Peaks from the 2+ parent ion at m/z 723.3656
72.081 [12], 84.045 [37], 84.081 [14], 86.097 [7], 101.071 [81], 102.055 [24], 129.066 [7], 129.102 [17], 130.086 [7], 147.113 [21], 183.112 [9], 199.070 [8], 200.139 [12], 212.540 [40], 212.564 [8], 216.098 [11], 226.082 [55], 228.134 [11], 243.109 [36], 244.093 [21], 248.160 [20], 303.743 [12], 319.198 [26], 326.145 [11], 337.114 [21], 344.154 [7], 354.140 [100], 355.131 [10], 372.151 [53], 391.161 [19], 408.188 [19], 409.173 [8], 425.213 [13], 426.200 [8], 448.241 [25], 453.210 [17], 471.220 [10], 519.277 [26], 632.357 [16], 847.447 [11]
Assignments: y1 at 147.113 | y2 at 248.160 | y3 at 319.198 | y4 at 448.241 | y5 at 519.277 | y6 at 632.357 | y8 at 847.447 | b2 at 244.093 | b3 at 372.151 | b4 at 471.220 | y1-H2O at 129.102 | y1-NH3 at 130.086 | b2-H2O at 226.082 | b3-H2O at 354.140 | b4-H2O at 453.210 | a1 at 102.055 | a2 at 216.098 | a3 at 344.154 | int(QV-CO) at 200.139 | int(QV) at 228.134 | int(NQ) at 243.109 | V immonium at 72.081 | E-H2O immonium at 84.045 | K-NH3 immonium at 84.081 | L/I immonium at 86.097 | Q immonium at 101.071
What it could be: {"ENQVQSQLAEATK": "confident, 99%"}
PTMs: none
Molecular formula: C59H100N18O24
Calculated monoisotopic mass: 1444.7158 Da
Share of listed intensity explained: 78%
Source protein: Ribonuclease Y (rny, A0A3F3HFS2)
Location: 114-126
Organism: Fructobacillus tropaeoli
Precursor neutral mass: 1444.717 Da
Order not shown by the fragments: E1-N2, S6-Q7

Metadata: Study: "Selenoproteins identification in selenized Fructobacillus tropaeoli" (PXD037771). Biological source: Fructobacillus tropaeoli. Sample conditions: strain: CRL 2034; material: cell-free extract; medium: MRSf; time: 24 h growth; extract: size-exclusion chromatography selenium peak fraction, trypsin digest. Proteins were digested with trypsin. Data were collected with HCD fragmentation on Q Exactive HF.